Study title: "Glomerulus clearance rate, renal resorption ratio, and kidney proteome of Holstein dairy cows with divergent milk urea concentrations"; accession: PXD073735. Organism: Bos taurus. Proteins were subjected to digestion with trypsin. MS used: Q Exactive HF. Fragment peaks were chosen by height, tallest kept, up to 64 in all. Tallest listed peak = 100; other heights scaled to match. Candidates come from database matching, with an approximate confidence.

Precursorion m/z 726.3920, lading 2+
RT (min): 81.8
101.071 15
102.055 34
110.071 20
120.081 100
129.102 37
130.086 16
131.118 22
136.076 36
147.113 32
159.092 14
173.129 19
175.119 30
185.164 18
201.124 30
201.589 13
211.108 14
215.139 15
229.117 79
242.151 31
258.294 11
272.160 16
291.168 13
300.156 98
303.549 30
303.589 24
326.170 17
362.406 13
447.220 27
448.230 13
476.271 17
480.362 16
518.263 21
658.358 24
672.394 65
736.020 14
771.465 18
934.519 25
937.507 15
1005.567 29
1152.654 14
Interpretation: (+27.99)-SLAFAYVPVELSK - 90%
Calculated mass: 1450.7708 Da
Precursor mass error: -0.9 ppm
Matched intensity: 65%
Backbone bonds with an ion: 8 of 12
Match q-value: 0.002
Species: Bos taurus
Observed mass: 1450.769 Da
Matched peaks: 147.113 -> y1 +K | 476.271 -> y4 +ELS | 672.394 -> y6 +PV | 771.465 -> y7 +V | 934.519 -> y8 +Y | 1005.567 -> y9 +A | 229.117 -> b2 +(+27.99)-SL | 300.156 -> b3 +A | 447.220 -> b4 +F | 518.263 -> b5 +A | 129.102 -> y1-H2O | 130.086 -> y1-NH3 | 211.108 -> b2-H2O | 201.124 -> a2 | 272.160 -> a3 | 326.170 -> int PVE | 102.055 -> imm E | 120.081 -> imm F | 136.076 -> imm Y